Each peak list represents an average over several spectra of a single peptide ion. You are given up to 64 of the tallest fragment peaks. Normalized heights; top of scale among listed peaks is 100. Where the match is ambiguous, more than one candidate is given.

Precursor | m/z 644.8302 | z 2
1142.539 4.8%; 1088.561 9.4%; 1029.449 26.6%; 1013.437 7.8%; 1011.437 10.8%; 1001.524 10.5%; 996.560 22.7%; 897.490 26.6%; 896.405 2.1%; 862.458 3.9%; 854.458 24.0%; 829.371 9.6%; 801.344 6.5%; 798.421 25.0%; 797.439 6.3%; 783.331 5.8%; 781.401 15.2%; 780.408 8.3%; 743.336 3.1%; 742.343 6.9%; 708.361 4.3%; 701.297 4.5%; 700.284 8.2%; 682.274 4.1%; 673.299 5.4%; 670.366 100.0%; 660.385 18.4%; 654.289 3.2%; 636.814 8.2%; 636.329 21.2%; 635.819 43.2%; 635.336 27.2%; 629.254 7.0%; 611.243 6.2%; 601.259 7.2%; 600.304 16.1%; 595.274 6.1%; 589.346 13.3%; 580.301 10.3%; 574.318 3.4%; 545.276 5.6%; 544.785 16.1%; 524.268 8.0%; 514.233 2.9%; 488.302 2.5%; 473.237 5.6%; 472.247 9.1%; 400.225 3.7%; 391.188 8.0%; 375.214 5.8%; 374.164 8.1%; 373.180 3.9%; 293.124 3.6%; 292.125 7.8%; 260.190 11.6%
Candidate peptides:
1) EASFGHATLDIK - 0.99
Formula: C57H89N15O19
Monoisotopic mass: 1287.6459 Da
Cleavages seen: 11 of 11
Order taken from the database: none
Annotated peaks: 635.82 = prec-H2O(2+) | 1029.45 = b10 | 854.46 = y8 | 636.33 = prec-H2O(2+) M+1 | 660.39 = y6 | 544.79 = y10(2+) | 589.35 = y5 | 260.19 = y2 | 1011.44 = b10-H2O | 1001.52 = y9 | 580.30 = y11(2+) | 1088.56 = y10 | 780.41 = y7-NH3 | 700.28 = b7 | 292.13 = int(SFG) | 601.26 = a6 | 629.25 = b6 | 801.34 = b8 | 797.44 = y7 | 611.24 = b6-H2O | 783.33 = b8-H2O | 375.21 = y3 | 1142.54 = b11 | 701.30 = b7 M+1 | 682.27 = b7-H2O | 293.12 = int(SFG) M+1 | 488.30 = y4 | 896.41 = b9-H2O

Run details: The biological source of the sample is Zea mays. Fragmentation mode: CID.